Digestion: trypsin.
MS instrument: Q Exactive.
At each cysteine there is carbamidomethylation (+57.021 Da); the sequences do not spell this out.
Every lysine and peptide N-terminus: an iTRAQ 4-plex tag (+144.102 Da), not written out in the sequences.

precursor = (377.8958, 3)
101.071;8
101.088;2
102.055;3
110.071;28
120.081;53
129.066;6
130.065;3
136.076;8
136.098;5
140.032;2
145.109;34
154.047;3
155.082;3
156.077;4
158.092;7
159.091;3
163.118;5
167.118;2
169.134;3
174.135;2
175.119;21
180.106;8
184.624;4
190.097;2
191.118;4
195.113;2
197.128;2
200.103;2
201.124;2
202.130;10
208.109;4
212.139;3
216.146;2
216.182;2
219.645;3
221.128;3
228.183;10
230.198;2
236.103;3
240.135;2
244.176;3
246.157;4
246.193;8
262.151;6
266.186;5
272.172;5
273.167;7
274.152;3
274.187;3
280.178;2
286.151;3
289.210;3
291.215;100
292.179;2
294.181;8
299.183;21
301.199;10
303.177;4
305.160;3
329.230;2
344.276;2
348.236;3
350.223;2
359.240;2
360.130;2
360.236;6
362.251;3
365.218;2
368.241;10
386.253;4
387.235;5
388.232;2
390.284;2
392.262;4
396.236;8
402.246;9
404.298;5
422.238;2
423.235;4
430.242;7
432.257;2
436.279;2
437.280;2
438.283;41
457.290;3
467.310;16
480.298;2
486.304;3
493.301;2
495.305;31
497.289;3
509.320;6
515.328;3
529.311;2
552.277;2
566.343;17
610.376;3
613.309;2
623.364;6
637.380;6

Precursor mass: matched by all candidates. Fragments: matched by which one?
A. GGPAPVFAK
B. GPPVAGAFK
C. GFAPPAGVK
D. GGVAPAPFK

It's B: GPPVAGAFK.

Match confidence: very high, 99%
Matched peaks: 101.071 is internal AG-CO, 120.081 is immonium F, 129.066 is internal AG, 145.109 is tag ion, 167.118 is internal PP-CO, 169.134 is internal PV-CO, 174.135 is a(1), 195.113 is internal PP, 197.128 is internal PV, 200.103 is internal AGA, 202.130 is b(1), 219.645 is y(2) 2+, 274.187 is y(1)-NH3, 291.215 is y(1), 294.181 is internal PPV, 299.183 is b(2), 365.218 is internal PPVA, 368.241 is a(3), 396.236 is b(3), 422.238 is internal PPVAG, 438.283 is y(2), 467.310 is a(4), 495.305 is b(4), 509.320 is y(3), 566.343 is b(5), 623.364 is b(6), 637.380 is y(5)